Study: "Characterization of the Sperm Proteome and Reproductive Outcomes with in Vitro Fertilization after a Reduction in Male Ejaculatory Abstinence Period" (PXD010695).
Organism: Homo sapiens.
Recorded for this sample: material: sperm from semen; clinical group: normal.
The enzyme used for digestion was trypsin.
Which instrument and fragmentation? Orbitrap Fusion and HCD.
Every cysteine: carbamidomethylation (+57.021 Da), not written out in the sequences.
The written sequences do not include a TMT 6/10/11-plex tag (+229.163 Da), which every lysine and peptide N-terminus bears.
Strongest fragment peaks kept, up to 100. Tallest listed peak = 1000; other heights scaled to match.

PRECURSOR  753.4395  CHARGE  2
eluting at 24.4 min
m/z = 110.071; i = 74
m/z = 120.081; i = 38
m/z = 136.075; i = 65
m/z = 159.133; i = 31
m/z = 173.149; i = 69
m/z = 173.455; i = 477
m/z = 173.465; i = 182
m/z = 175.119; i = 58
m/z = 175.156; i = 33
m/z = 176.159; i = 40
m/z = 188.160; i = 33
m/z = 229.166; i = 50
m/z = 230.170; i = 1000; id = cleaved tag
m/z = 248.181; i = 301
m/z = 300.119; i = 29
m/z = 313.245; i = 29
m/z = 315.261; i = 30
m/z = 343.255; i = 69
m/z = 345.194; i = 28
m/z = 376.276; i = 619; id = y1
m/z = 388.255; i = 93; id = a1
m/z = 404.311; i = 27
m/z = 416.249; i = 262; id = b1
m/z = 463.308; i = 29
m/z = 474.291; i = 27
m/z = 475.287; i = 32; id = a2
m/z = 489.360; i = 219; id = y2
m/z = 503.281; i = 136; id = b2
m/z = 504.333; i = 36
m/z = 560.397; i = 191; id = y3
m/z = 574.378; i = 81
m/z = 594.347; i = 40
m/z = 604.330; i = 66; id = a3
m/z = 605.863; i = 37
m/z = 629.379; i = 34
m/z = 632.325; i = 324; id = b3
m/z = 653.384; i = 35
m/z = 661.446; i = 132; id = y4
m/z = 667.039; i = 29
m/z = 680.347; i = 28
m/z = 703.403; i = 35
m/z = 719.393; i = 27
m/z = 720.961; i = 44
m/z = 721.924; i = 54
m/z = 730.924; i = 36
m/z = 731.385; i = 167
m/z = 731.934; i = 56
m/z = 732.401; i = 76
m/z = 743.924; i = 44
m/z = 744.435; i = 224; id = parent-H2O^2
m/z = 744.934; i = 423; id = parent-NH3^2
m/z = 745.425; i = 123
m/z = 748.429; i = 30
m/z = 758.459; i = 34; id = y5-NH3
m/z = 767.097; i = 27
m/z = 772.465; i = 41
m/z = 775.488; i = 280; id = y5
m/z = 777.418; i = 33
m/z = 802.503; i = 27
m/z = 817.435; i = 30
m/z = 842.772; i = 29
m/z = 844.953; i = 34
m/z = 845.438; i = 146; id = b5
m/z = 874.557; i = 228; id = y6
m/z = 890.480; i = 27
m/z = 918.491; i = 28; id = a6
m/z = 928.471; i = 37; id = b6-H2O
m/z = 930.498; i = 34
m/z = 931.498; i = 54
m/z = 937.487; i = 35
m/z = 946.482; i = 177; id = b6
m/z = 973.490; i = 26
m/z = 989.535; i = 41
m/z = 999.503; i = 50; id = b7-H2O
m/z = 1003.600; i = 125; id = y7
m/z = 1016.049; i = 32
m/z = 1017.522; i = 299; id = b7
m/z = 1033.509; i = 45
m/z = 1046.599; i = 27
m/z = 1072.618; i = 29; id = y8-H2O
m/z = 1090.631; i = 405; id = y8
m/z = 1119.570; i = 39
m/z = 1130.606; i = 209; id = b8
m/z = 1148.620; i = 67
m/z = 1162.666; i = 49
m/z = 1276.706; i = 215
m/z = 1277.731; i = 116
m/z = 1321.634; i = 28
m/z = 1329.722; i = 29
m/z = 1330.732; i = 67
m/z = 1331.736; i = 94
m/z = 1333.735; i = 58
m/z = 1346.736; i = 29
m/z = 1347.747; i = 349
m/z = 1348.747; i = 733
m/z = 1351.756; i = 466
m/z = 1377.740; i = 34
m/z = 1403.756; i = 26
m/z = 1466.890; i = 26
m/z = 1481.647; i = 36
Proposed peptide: WSEVNTAIK, probability 99%
Precursor error: -0.7 ppm; Bond coverage: 8 of 8; Protein match: Ribose-5-phosphate isomerase (RPIA, P49247); Protein's organism: Homo sapiens; Precursor neutral mass: 1504.864 Da; Order not shown by the fragments: none